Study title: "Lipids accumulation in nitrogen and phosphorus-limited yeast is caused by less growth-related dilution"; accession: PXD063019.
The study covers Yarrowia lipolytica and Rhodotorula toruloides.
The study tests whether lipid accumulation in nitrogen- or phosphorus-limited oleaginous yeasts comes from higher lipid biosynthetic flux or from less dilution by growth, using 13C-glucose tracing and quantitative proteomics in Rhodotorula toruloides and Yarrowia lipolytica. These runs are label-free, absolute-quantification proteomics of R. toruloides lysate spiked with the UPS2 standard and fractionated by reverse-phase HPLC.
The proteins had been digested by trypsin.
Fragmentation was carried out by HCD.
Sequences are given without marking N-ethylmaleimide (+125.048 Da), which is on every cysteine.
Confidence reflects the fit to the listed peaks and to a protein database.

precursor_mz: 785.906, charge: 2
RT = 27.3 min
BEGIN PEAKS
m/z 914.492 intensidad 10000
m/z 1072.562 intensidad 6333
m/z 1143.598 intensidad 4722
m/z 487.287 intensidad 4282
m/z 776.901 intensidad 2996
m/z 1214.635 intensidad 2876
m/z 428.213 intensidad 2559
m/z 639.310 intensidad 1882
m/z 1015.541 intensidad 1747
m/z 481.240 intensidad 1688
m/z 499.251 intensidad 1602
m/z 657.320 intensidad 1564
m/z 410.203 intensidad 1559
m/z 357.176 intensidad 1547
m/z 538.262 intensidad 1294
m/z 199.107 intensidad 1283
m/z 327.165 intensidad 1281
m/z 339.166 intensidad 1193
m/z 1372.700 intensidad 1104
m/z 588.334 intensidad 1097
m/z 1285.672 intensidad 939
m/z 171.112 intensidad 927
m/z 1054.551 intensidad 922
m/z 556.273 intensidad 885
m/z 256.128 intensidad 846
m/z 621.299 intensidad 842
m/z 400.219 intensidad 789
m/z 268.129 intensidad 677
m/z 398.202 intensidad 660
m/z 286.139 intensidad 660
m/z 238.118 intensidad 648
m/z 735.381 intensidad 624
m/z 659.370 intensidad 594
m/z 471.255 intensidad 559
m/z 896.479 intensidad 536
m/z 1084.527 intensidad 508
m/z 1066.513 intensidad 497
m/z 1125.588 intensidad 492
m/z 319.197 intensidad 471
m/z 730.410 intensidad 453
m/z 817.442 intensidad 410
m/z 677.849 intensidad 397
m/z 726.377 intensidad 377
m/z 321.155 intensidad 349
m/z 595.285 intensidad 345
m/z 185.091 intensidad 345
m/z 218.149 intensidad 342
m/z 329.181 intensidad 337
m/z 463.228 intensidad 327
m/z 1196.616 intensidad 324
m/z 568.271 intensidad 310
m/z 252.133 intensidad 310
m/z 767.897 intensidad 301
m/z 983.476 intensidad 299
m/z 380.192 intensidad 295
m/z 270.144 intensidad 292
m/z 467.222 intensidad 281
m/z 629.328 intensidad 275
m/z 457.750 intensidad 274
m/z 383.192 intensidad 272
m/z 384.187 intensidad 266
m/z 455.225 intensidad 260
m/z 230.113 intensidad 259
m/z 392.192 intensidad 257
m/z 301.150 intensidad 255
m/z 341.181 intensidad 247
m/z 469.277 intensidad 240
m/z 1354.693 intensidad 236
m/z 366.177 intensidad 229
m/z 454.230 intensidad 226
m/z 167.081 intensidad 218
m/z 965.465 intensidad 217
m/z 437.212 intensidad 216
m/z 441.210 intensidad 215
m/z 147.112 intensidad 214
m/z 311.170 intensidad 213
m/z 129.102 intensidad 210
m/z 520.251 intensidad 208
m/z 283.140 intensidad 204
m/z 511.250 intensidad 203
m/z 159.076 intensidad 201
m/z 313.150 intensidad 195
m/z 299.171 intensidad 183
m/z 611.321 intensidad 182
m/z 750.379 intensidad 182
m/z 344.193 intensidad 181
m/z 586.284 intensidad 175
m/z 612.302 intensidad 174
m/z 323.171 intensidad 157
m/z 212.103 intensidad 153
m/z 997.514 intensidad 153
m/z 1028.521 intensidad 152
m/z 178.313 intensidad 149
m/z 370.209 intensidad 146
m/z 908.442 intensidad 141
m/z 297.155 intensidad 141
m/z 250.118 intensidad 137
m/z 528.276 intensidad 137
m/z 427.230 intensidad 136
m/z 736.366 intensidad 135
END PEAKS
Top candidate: TPSAAAGTPSAATPATAK
Match probability: 0.99
Modifications: none; Chemical formula: C66H111N19O25; Theoretical neutral mass: 1569.7999 Da; Backbone bonds with an ion: 16 of 17; Protein's organism: Rhodotorula toruloides; Order not fixed by the main ion series: P14-A15
Identified fragments: y1-H2O = 129.10; y1 = 147.11; int SA = 159.08; int PS-H2O = 167.08; a2 = 171.11; int PS = 185.09; b2 = 199.11; int SAA-H2O = 212.10; y2 = 218.15; int SAA = 230.11; int PSA-H2O = 238.12; int ATP-H2O = 252.13; int PSA = 256.13; b3-H2O = 268.13; int ATP = 270.14; b3 = 286.14; int SAAA = 301.15; y3 = 319.20; int PSAA = 327.17; a4 = 329.18; b4-H2O = 339.17; int AATP = 341.18; b4 = 357.18; int PSAAA = 398.20; y9-H2O^2+ = 400.22; b5-H2O = 410.20; b5 = 428.21; int PSAAAG = 455.23; y10^2+ = 457.75; y5-H2O = 469.28; a6 = 471.26; b6-H2O = 481.24; y5 = 487.29; b6 = 499.25; y12-NH3^2+ = 528.28; b7-H2O = 538.26; b7 = 556.27; y6 = 588.33; a8 = 629.33; b8-H2O = 639.31; b8 = 657.32; y7 = 659.37; y16-H2O^2+ = 677.85; y17-H2O^2+ = 726.38; y8 = 730.41; y17^2+ = 735.38; b9-H2O = 736.37; precursor-H2O^2+ = 776.90; y9 = 817.44; y10-H2O = 896.48; y10 = 914.49; b12-H2O = 965.47; b12 = 983.48; y11 = 1015.54; y12-H2O = 1054.55; b13-H2O = 1066.51; y12 = 1072.56; b13 = 1084.53; y13-H2O = 1125.59; y13 = 1143.60; y14-H2O = 1196.62; y14 = 1214.64; y15 = 1285.67; y16-H2O = 1354.69; y16 = 1372.70